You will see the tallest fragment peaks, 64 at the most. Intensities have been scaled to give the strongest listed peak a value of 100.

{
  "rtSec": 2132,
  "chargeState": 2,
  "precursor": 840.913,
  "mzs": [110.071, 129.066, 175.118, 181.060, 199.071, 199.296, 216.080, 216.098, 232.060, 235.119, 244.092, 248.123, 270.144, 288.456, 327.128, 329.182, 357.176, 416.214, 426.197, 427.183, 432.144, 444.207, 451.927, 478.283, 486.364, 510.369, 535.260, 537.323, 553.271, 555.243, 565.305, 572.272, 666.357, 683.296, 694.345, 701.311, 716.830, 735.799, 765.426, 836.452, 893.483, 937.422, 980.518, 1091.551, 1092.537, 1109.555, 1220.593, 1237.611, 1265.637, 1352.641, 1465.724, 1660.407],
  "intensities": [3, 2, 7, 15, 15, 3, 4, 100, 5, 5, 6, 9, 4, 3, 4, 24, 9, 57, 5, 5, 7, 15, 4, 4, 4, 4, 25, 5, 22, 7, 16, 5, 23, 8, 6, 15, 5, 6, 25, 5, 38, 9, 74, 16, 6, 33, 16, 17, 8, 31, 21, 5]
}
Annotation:
- 248.12: y2
- 416.21: y4
- 553.27: y5
- 666.36: y6
- 765.43: y7
- 836.45: y8
- 893.48: y9
- 980.52: y10
- 1109.56: y11
- 1237.61: y12
- 1352.64: y13
- 1465.72: y14
- 216.10: b2
- 329.18: b3
- 444.21: b4
- 572.27: b5
- 701.31: b6
- 129.07: y1-H2O
- 535.26: y5-H2O
- 1091.55: y11-H2O
- 1092.54: y11-NH3
- 1220.59: y12-NH3
- 199.07: b2-NH3
- 426.20: b4-H2O
- 427.18: b4-NH3
- 555.24: b5-NH3
- 683.30: b6-H2O
- 235.12: int(HP)
- 244.09: int(DQ)
- 270.14: int(PAT)
- 357.18: int(QLD)
- 110.07: imm H
Shortlist:
* SQLDQESGAVIHPATQ (high)
PTMs: none | Elemental formula: C70H113N21O27 | Calculated monoisotopic mass: 1679.8115 Da | Intensity explained: 84% | Bond coverage: 12 of 15 | Observed mass: 1679.811 Da | Order taken from the database: S1-Q2, P13-A14, T15-Q16

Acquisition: This one is from Homo sapiens. Fragmentation mode: HCD.